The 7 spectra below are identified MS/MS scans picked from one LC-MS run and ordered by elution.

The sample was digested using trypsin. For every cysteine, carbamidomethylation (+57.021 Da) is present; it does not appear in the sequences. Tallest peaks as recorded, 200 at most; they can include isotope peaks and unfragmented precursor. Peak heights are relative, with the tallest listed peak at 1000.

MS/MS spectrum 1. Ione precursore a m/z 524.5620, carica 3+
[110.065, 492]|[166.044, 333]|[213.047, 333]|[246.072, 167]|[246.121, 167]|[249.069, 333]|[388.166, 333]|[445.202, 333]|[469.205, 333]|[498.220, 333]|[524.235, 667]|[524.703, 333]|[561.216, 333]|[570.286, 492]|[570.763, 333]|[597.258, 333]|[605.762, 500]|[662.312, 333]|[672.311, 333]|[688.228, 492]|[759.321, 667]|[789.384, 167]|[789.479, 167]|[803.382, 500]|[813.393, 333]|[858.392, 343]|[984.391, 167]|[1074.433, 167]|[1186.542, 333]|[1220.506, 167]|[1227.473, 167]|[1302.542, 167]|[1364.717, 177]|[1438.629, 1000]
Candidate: HGSYENAVHSGALDD
Match confidence: 0.90
Calculated monoisotopic mass: 1570.6648 Da
Intensity explained: 35%
Order not fixed by the main ion series: H1-A7, S10-A12
Assigned peaks:
ion	m/z
y2	249.069
b9^2+	498.220
b12-NH3^2+	597.258
b12^2+	605.762
b13^2+	662.312
b7	759.321
y8	813.393
b8	858.392
b14	1438.629

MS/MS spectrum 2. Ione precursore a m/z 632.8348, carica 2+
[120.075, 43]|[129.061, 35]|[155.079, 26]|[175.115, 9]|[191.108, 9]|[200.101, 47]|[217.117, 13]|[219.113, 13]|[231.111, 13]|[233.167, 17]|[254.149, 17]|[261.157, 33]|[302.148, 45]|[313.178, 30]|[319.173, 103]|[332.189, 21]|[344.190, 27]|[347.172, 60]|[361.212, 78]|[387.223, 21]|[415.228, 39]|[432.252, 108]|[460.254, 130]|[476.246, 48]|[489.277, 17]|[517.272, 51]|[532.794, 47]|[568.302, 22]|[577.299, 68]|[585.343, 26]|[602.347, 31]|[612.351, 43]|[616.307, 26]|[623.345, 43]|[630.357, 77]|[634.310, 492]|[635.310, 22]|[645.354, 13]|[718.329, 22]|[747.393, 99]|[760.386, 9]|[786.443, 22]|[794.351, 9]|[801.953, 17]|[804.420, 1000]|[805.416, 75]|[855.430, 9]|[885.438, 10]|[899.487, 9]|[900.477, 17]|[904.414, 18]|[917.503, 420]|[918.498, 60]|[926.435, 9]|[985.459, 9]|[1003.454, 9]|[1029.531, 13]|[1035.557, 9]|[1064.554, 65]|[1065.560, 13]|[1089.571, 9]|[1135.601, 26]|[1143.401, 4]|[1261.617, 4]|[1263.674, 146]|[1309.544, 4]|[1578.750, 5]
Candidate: GAAFLGLGTDSVR via the M+1 peak
Match confidence: 0.90
Calculated monoisotopic mass: 1262.6619 Da
Intensity explained: 75%
Order not fixed by the main ion series: G1-A2, S11-V12
Assigned peaks:
ion	m/z
b2	129.061
y1	175.115
b3	200.101
AF internal	219.113
FL-CO internal	233.167
FL internal	261.157
a4	319.173
AFL internal	332.189
y3-NH3	344.190
b4	347.172
y3	361.212
a5	432.252
b5	460.254
y4	476.246
a6	489.277
b6	517.272
y10^2+	532.794
y11^2+	568.302
y5	577.299
b7-H2O	612.351
y6-H2O	616.307
precursor-H2O^2+	623.345
b7	630.357
y7	747.393
y8	804.420
y8 isotope	805.416
b10-H2O	885.438
y9-H2O	899.487
y9-NH3	900.477
y9	917.503
y9 isotope	918.498
y10	1064.554
y10 isotope	1065.560
b12	1089.571
y11	1135.601
precursor	1263.674

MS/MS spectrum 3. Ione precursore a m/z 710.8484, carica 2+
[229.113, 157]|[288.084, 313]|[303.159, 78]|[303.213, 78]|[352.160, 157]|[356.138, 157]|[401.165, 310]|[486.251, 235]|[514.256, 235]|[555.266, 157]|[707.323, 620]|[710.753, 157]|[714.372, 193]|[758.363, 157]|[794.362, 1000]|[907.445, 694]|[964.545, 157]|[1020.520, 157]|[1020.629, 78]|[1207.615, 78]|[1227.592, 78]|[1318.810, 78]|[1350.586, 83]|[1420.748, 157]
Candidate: GDDILLSPCFQR
Match confidence: 0.90
Calculated monoisotopic mass: 1419.6816 Da
Intensity explained: 68%
Order not fixed by the main ion series: G1-D3, P8-R12
Assigned peaks:
ion	m/z
b3	288.084
b4	401.165
a5	486.251
b5	514.256
y5	707.323
b7	714.372
y6	794.362
y7	907.445
y8	1020.520

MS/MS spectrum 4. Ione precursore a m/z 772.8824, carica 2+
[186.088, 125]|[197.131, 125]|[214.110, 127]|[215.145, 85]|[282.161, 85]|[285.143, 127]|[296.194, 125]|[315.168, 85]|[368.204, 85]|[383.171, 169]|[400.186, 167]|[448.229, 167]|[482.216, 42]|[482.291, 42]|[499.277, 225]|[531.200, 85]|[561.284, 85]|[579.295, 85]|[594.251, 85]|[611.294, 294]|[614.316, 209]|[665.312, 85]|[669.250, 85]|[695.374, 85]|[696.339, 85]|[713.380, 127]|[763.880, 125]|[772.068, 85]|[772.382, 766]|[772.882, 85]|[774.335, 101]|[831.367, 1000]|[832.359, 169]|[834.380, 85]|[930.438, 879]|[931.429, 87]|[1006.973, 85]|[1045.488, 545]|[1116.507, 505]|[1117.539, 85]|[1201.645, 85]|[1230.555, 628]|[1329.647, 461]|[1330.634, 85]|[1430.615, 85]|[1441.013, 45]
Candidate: LTVNADVGYYSWR via the M+1 peak
Match confidence: 0.90
Calculated monoisotopic mass: 1542.7467 Da
Intensity explained: 83%
Order not fixed by the main ion series: G8-Y9, S11-R13
Assigned peaks:
ion	m/z
NA internal	186.088
b2-H2O	197.131
b2	215.145
b3-H2O	296.194
TVN internal	315.168
VNAD internal	400.186
y3	448.229
b5	499.277
y4-NH3	594.251
y4	611.294
b6	614.316
y11^2+	665.312
b7-H2O	695.374
b7-NH3	696.339
b7	713.380
precursor-NH3^2+	763.880
precursor^2+	772.382
precursor^2+ isotope	772.882
y6	831.367
y6 isotope	832.359
y7	930.438
y7 isotope	931.429
y8	1045.488
y9	1116.507
y10	1230.555
y11	1329.647
y11 isotope	1330.634
y12	1430.615

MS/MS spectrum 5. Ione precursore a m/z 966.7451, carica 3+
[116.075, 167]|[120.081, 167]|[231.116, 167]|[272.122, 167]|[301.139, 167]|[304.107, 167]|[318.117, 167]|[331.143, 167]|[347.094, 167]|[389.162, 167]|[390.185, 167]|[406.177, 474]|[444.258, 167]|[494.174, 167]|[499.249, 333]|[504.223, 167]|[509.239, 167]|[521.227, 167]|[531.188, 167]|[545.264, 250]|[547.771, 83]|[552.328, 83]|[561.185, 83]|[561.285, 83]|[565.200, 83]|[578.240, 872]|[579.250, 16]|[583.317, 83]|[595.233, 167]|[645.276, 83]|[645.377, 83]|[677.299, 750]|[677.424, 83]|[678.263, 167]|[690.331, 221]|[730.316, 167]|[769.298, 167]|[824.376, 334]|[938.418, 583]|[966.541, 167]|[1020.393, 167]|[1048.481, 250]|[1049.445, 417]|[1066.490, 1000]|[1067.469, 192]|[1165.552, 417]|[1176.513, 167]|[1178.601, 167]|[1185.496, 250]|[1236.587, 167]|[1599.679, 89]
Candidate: ETSNIYDGSAFCADMAVQNFVGDACR
Match confidence: 0.90
Calculated monoisotopic mass: 2897.2055 Da
Intensity explained: 64%
Order not fixed by the main ion series: E1-I5, Y6-F11, C12-M15, A24-R26
Assigned peaks:
ion	m/z
imm. F	120.081
VGD internal	272.122
y2-NH3	318.117
y3-NH3	389.162
QNF internal	390.185
y3	406.177
FCAD internal	494.174
y4	521.227
b5	545.264
y5	578.240
y5 isotope	579.250
y6	677.299
b6-H2O	690.331
y7	824.376
y8	938.418
b10-H2O	1020.393
y9-H2O	1048.481
y9-NH3	1049.445
y9	1066.490
y10	1165.552
b11	1185.496
y11	1236.587

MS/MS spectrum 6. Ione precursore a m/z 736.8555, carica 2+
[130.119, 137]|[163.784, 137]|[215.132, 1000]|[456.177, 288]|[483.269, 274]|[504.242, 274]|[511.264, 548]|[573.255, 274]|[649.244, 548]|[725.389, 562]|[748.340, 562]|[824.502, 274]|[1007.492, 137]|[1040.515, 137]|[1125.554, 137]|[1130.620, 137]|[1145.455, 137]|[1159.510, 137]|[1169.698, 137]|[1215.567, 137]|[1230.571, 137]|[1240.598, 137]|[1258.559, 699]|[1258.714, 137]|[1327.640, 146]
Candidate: DEPGSYVPWNIPV
Match confidence: 0.90
Calculated monoisotopic mass: 1471.6983 Da
Intensity explained: 64%
Order not fixed by the main ion series: D1-Y6, P8-N10, P12-V13
Assigned peaks:
ion	m/z
y2	215.132
PGSYV internal	504.242
PWNI internal	511.264
b6	649.244
y6	725.389
b7	748.340
b10	1145.455
a11	1230.571
b11-H2O	1240.598
b11	1258.559

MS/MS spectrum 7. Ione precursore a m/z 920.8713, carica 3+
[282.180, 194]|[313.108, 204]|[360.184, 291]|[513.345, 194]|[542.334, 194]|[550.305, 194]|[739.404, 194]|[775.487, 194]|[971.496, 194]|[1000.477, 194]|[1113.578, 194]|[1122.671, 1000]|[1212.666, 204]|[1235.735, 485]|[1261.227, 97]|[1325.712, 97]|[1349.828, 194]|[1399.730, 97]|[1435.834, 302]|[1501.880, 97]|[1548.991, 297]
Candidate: LQSLVESQDLVISLLPYVLHPVVAK
Match confidence: 0.90
Calculated monoisotopic mass: 2759.5837 Da
Intensity explained: 62%
Order not fixed by the main ion series: L1-D9, S13-L14, P16-H20, P21-K25
Assigned peaks:
ion	m/z
y5	513.345
b7-H2O	739.404
b9	1000.477
b10	1113.578
y10	1122.671
b11	1212.666
y11	1235.735
b12	1325.712
y13	1435.834
y14	1548.991